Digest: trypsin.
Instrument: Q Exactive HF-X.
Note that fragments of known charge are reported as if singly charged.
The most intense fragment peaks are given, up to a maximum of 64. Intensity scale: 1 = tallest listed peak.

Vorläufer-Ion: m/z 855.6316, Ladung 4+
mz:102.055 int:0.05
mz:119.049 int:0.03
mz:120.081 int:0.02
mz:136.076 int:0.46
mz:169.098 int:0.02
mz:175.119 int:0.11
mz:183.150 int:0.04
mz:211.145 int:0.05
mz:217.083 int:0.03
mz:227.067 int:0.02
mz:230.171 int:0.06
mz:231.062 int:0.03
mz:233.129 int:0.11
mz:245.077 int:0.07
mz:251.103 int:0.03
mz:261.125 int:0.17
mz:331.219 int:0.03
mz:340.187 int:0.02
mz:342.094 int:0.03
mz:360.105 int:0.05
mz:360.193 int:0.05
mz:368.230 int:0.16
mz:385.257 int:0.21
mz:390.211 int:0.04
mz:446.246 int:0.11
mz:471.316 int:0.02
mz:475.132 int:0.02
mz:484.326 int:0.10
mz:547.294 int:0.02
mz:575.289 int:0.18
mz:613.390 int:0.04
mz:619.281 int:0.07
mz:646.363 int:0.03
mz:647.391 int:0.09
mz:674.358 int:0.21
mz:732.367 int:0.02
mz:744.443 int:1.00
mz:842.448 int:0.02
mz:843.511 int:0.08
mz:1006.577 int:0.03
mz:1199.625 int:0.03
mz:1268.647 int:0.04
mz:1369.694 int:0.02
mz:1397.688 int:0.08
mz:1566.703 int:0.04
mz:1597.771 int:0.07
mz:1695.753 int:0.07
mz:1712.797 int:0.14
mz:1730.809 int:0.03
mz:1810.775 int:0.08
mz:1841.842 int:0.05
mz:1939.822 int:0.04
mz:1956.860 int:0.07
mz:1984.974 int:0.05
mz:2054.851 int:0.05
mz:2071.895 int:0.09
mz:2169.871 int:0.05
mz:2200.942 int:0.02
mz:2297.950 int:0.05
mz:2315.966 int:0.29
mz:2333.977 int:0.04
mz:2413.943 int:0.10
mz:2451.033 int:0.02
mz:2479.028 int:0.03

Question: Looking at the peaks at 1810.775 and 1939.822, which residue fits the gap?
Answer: Gap of 129.047 observed, consistent with residue mass 129.043 for glutamate (E).

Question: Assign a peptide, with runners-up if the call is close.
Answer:
* [+229.1629]-TDEVPAGGSRS[+79.9663]EAEDEDDEDYVPYVPLR	95%
* [+229.1629]-TDEVPAGGS[+79.9663]RSEAEDEDDEDYVPYVPLR	5%

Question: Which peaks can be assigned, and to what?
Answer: imm(E) (102.06), imm(Y) (136.08), internal-PA (169.10), y1+ (175.12), internal-PL-CO (183.15), internal-PL (211.15), internal-DE-CO (217.08), internal-DE-H2O (227.07), cleaved tag (230.17), internal-DD (231.06), internal-PY-CO (233.13), internal-DE (245.08), internal-PY (261.13), b1+ (331.22), internal-DED-H2O (342.09), internal-DED (360.11), internal-YVP (360.19), y3-NH3+ (368.23), y3+ (385.26), b2+ (446.25), internal-DEDD (475.13), y4+ (484.33), a3+ (547.29), b3+ (575.29), a4+ (646.36), y5+ (647.39), b4+ (674.36), y6+ (744.44), b6+ (842.45), y7+ (843.51), y8+ (1006.58), b10+ (1199.63), b11-H3PO4+ (1268.65), b12-H3PO4+ (1397.69), b13+ (1566.70), b14-H3PO4+ (1597.77), b14+ (1695.75), b15-H3PO4+ (1712.80), b15+ (1810.78), b16-H3PO4+ (1841.84), b16+ (1939.82), b17-H3PO4+ (1956.86), b17+ (2054.85), b18-H3PO4+ (2071.90), b18+ (2169.87), b19-H3PO4+ (2200.94), b20-H3PO4+ (2315.97), b20+ (2413.94), b21-H3PO4+ (2479.03)

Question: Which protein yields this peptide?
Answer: Probable ATP-dependent RNA helicase DDX41 (DDX41, Q9UJV9), residues 13 to 40.

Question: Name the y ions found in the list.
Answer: y1, y3, y4, y5, y6, y7 and y8.